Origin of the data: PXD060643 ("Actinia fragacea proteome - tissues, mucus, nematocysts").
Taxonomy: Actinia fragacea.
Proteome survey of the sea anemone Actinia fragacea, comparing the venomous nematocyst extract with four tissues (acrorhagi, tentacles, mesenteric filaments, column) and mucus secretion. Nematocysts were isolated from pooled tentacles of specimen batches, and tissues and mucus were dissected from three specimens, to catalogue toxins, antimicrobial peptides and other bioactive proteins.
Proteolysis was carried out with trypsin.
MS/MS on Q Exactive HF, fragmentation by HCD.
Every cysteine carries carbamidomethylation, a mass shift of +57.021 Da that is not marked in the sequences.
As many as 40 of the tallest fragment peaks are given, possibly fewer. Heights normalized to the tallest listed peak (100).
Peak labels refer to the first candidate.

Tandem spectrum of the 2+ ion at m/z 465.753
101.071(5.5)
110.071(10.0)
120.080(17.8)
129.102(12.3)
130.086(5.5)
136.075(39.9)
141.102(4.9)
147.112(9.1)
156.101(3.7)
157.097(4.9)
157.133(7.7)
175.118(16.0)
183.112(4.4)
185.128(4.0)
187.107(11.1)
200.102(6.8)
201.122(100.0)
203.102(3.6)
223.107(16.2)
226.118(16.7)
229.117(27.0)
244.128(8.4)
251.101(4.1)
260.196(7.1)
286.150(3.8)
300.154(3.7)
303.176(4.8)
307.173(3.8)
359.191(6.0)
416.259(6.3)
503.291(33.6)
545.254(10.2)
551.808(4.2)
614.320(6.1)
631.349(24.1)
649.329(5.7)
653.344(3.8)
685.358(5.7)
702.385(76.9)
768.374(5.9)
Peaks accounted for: 175.118 [y1 +R] | 303.176 [y2 +Q] | 416.259 [y3 +L] | 503.291 [y4 +S] | 631.349 [y5 +Q] | 702.385 [y6 +A] | 229.117 [b2 +DI] | 300.154 [b3 +A] | 286.150 [y2-NH3] | 614.320 [y5-NH3] | 307.173 [y5-H2O++] | 685.358 [y6-NH3] | 201.122 [a2] | 157.133 [internal IA-CO] | 185.128 [internal IA] | 200.102 [internal AQ] | 101.071 [Q immonium]
Candidates, best first: {"DIAQSLQR": "confident"}
Modifications: none
Chemical formula: C38H67N13O14
Bond coverage: 6 of 7
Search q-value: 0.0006
Protein match: Metalloendopeptidase (LOC116298933, A0A6P8I607)
Precursor neutral mass: 929.491 Da
Specificity: one end was not made by the enzyme
Residues the ladder does not order: D1-I2